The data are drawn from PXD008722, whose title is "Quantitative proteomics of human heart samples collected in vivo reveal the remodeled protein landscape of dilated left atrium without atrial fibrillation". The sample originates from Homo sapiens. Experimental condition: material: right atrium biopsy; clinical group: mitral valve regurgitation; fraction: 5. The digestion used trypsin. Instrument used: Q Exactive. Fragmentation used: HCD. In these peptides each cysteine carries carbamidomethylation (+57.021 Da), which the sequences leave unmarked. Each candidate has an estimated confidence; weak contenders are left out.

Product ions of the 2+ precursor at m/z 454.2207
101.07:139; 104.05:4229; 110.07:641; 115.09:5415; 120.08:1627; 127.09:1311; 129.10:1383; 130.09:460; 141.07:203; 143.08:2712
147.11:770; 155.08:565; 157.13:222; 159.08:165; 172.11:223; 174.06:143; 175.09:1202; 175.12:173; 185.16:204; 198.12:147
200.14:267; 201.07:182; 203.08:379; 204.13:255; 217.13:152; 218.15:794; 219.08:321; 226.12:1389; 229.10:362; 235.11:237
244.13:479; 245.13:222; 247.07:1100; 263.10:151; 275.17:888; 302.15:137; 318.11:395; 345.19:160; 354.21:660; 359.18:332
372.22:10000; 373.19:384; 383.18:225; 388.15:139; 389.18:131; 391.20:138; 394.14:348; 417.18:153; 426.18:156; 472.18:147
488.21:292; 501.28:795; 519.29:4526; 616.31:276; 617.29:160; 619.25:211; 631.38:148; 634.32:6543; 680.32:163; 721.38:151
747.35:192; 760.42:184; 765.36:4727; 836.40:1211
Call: AAMDFPGAK
How sure: 99%
Modifications: none
Calculated mass: 906.4269 Da
Mass error: -0.1 ppm
Share of listed intensity explained: 89%
Taxon: Homo sapiens
Measured neutral mass: 906.427 Da
Stretches of unproven order: none
What each peak is:
immonium M: 104.05
a2+: 115.09
immonium F: 120.08
internal PG-CO: 127.09
y1-H2O+: 129.10
y1-NH3+: 130.09
b2+: 143.08
y1+: 147.11
internal PG: 155.08
internal AM-CO: 175.09
y2-H2O+: 200.14
internal AM: 203.08
internal FP-CO: 217.13
y2+: 218.15
internal MD-CO: 219.08
internal PGA: 226.12
internal DF-CO: 235.11
internal FP: 245.13
internal MD: 247.07
internal DF: 263.10
y3+: 275.17
internal FPG: 302.15
internal AMD: 318.11
y4-H2O+: 354.21
y4+: 372.22
internal FPGA: 373.19
y7++: 383.18
internal MDF: 394.14
internal DFPG: 417.18
y5+: 519.29
y6-H2O+: 616.31
y6-NH3+: 617.29
y6+: 634.32
y7-H2O+: 747.35
y7+: 765.36
y8+: 836.40